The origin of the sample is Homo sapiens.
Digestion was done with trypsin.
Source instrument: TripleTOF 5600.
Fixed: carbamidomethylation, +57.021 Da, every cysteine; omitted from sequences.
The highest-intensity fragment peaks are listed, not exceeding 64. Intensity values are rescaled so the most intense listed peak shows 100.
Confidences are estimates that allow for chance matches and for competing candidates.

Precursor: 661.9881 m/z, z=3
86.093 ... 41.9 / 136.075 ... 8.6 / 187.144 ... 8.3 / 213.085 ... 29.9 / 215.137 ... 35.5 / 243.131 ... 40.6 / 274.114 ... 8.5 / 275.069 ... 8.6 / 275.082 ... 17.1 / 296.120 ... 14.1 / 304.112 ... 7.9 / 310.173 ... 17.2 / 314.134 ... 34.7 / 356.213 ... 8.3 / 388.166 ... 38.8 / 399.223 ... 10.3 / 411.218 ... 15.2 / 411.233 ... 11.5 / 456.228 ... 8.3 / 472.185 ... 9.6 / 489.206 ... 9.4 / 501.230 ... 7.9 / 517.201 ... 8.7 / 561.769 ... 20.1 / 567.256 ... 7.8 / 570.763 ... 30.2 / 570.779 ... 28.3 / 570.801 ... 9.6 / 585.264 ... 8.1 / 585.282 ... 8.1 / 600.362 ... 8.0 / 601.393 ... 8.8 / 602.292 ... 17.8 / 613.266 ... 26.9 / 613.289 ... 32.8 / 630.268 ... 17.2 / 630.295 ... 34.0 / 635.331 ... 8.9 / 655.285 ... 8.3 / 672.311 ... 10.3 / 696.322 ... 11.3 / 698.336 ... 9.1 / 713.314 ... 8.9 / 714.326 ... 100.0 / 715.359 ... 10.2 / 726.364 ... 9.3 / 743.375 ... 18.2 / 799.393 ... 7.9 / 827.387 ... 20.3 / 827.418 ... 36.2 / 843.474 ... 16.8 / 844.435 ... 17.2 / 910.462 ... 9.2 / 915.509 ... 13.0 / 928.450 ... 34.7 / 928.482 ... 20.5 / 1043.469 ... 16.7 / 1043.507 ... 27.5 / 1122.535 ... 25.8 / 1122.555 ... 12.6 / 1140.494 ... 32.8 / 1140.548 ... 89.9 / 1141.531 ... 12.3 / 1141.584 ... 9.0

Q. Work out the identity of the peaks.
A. y2 (310.173), y3 (411.218), y5 (613.289), y6 (714.326), y7 (827.418), y8 (928.450), y9 (1043.507), y10 (1140.548), y10 2+ (570.779), b2 (243.131), b3 (356.213), b5 (630.295), b6 (743.375), b7 (844.435), y6-H2O (696.322), y8-H2O (910.462), y8-NH3 2+ (456.228), y10-H2O (1122.535), y10-H2O 2+ (561.769), b5-NH3 (613.266), b7-NH3 (827.387), a2 (215.137), int. CN (275.082), int. TSD (304.112), int. TPD (314.134), int. ICN (388.166), imm. Y (136.075)

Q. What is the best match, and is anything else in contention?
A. LEICNLTPDTLTSDTYK
Certainty: confident

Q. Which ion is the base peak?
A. Ion y6 is the peak at m/z 714.326: the last 6 residues (TSDTYK), charge 1+.

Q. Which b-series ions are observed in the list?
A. b2, b3, b5, b6 and b7.